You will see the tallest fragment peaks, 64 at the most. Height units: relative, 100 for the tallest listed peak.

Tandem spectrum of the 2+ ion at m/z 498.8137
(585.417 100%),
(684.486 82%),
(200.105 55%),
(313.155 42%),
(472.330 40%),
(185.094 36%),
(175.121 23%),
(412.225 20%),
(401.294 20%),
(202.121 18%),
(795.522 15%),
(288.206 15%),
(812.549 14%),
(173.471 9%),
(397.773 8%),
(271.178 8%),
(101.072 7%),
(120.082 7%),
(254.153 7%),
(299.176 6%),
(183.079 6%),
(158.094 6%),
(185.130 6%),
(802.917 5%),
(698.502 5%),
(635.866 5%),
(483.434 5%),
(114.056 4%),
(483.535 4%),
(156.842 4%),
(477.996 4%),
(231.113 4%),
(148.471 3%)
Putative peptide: [Acetyl]-AAQVLALLR
Probability correct: 0.99
Backbone bonds with an ion: 8 of 8; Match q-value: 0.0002; Observed mass: 995.613 Da; Residues whose order the peaks leave open: none
Peaks accounted for:
- 585.417: y5
- 684.486: y6
- 200.105: internal AQ
- 313.155: b3
- 472.330: y4
- 185.094: b2
- 175.121: y1
- 412.225: b4
- 401.294: y3
- 795.522: y7-NH3
- 288.206: y2
- 812.549: y7
- 271.178: y2-NH3
- 101.072: imm. Q
- 299.176: internal AQV
- 158.094: y1-NH3
- 185.130: internal LA
- 114.056: b1

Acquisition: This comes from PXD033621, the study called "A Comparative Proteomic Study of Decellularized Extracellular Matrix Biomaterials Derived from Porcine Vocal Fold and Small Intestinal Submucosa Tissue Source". Taxonomy: Sus scrofa. The sample: material: small intestinal submucosa; treatment: decellularized (commercial). The peptides result from digestion with trypsin. The instrument used was Orbitrap Fusion.